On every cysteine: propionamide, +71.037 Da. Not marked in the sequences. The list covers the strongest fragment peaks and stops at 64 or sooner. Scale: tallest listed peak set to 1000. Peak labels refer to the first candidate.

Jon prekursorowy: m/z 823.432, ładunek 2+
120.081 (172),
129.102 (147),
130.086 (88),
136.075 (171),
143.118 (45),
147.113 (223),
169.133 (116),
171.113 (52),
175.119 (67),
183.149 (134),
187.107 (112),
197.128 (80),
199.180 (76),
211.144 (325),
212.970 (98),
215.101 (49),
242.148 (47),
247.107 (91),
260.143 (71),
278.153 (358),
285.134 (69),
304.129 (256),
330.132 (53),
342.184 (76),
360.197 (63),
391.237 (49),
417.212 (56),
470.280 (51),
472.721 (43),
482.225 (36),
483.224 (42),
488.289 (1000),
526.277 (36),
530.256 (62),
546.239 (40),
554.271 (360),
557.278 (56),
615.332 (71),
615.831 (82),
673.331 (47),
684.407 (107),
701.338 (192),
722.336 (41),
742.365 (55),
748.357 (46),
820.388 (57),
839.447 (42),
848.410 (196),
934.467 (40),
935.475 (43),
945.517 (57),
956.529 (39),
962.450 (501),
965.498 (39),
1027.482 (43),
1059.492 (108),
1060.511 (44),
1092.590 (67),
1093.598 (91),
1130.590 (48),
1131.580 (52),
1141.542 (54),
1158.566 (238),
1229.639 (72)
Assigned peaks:
120.081 imm F
129.102 y1-H2O
130.086 y1-NH3
143.118 internal GL-CO
147.113 y1
169.133 internal PV-CO
171.113 internal GL
183.149 internal PL-CO
197.128 internal PV
211.144 internal PL
242.148 internal AGL
247.107 b2
260.143 y2-H2O
278.153 y2
285.134 internal HF
304.129 b3
342.184 internal PLM
391.237 y3
417.212 b4
470.280 y4-H2O
472.721 b8-H2O++
488.289 y4
526.277 a5
530.256 b9++
554.271 b5
615.332 y10++
615.831 y10++ 13C
684.407 y6
701.338 b6
848.410 b7
945.517 y8
962.450 b8
1059.492 b9
1092.590 y9
1093.598 y9 13C
1141.542 b10-NH3
1158.566 b10
1229.639 y10
Peptide: [Formyl]-FAGLHFFNPVPLMK, 0.90
Modifications: formylation on the N-terminus | Formula: C81H116N18O17S | Calculated mass: 1644.8487 Da | Backbone bonds with an ion: 12 of 13 | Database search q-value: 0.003 | Residues whose order the peaks leave open: F1-A2

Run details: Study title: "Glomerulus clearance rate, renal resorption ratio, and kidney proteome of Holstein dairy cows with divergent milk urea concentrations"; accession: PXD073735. Derived from Bos taurus. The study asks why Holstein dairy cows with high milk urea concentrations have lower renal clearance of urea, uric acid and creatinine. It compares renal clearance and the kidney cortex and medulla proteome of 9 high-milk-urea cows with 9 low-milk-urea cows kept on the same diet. Sample conditions: strain: German Holstein; material: kidney cortex and medulla; medium: total mixed ration, 15% crude protein. Enzyme: trypsin. The peptides were measured on Q Exactive HF.